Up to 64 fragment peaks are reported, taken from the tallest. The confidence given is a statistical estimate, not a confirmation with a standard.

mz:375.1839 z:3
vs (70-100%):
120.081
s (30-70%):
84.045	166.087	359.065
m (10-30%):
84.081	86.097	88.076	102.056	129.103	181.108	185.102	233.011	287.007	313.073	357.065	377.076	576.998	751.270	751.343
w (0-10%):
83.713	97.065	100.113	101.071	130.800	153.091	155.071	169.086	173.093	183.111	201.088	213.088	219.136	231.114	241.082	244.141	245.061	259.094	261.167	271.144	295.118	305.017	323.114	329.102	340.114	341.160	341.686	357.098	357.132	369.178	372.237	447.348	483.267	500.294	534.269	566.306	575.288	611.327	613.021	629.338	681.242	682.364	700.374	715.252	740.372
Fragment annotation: 84.045: E-H2O immonium, 84.081: K-NH3 immonium, 101.071: Q immonium, 102.056: E immonium, 120.081: F immonium, 166.087: y1, 244.141: b2, 341.686: b6-H2O^2, 369.178: prec-H2O^3, 372.237: b3, 483.267: b4-NH3, 500.294: b4, 682.364: b6-H2O, 700.374: b6
Candidate peptides:
1. RSKQAEEEF (99%)
Modifications: none | Elemental formula: C47H74N14O18 | Precursor error: -0.6 ppm | Cleavages seen: 5 of 8 | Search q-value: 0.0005 | From protein: Threonine--tRNA ligase 1, cytoplasmic (TARS1, P26639) | Position in protein: 715-723 | Protein's organism: Homo sapiens | Neutral mass: 1122.530 Da | Order not fixed by the main ion series: R1-S2, A5-E6

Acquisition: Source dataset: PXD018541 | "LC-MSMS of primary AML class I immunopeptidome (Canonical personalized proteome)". The sample derives from Homo sapiens. Recorded for this sample: material: leukemic blasts; clinical group: acute myeloid leukemia; extract: MHC class I peptides. Take into account that no protease digestion was applied to these peptides. Acquisition was done on Q Exactive HF.